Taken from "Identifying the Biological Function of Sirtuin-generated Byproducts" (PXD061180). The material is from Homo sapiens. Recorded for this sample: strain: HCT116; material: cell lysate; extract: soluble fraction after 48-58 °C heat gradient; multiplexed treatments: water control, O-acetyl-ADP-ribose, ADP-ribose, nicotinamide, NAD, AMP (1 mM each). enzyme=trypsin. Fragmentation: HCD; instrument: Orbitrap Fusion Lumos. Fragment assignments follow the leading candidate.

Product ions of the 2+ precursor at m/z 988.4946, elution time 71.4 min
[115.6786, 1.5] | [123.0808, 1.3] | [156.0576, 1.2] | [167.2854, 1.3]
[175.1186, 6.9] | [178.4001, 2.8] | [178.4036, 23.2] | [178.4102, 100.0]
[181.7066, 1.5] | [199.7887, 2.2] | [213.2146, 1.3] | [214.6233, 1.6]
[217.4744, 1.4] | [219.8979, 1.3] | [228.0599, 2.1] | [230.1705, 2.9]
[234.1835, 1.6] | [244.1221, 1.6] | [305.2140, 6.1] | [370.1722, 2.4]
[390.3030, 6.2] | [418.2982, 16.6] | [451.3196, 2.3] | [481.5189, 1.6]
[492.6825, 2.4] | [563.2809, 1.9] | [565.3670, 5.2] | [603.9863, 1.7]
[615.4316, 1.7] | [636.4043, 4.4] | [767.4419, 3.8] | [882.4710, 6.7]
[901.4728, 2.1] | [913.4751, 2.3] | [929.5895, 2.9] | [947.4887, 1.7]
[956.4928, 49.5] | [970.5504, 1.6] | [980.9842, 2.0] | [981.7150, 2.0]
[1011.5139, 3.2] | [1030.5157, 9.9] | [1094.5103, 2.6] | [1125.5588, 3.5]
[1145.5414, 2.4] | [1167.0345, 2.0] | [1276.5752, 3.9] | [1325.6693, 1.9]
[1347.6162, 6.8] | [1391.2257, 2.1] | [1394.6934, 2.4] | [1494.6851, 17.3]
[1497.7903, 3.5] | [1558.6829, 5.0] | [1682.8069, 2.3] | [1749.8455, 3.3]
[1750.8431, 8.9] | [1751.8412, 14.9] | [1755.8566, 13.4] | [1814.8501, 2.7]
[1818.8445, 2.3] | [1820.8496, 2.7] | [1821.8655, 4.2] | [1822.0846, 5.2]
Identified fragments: y1 +R 175.12; y9 1094.51; y13 1558.68; b1 +(+304.21)-I 418.30; b2 +F 565.37; b3 +A 636.40; b4 +M 767.44; b5 +D 882.47; b6 +E 1011.51; b7 +N 1125.56; b9 +LS 1325.67; y8-CH4SO 901.47; y9-CH4SO 1030.52; y10-CH4SO 1145.54; y11-CH4SO 1276.58; y12-CH4SO 1347.62; y13-CH4SO 1494.69; b10-H2O 1394.69; a1 390.30; prec-CH4SO++ 956.49; whole tag 305.21
Peptide matches:
* (+304.21)-IFAMDENLSSIM(+15.99)ER: 99%
Elemental formula: C78[13C]7H139N19[15N]2O28S2 | Theoretical neutral mass: 1974.9715 Da | Backbone bonds with an ion: 9 of 13 | From protein: Ubiquitin carboxyl-terminal hydrolase 15 (USP15, Q9Y4E8) | Location: 533-546 | Protein's organism: Homo sapiens